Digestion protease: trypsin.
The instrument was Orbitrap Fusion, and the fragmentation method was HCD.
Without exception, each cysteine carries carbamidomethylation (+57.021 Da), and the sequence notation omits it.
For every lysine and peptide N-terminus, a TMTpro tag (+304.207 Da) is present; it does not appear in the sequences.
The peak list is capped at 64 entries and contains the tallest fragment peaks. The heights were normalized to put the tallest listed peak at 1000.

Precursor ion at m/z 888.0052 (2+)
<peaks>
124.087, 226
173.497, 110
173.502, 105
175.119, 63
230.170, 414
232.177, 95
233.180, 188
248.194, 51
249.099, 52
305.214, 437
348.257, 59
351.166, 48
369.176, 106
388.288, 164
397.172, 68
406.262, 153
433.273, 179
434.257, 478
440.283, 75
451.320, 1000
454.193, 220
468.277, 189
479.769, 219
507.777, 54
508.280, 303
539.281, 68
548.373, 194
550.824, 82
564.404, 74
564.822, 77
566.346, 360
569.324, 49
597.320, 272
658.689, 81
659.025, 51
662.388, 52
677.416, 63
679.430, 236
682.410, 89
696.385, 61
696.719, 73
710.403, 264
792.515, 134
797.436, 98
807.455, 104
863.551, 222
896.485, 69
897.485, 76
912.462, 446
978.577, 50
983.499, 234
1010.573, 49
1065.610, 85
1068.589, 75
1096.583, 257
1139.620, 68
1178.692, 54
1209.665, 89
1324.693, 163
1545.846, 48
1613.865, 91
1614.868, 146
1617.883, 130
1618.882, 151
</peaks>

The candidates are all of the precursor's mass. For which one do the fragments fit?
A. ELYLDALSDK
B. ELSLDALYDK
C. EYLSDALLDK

C

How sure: secure, 99%
Peak identities: whole tag 305.214, a1 406.262, b1 434.257, y1 451.320, y2 566.346, a2 569.324, b2 597.320, y3 679.430, a3 682.410, b3 710.403, y4 792.515, b4 797.436, y5 863.551, b5 912.462, y6 978.577, b6 983.499, y7 1065.610, a7 1068.589, b7 1096.583, y8 1178.692, b8 1209.665, b9 1324.693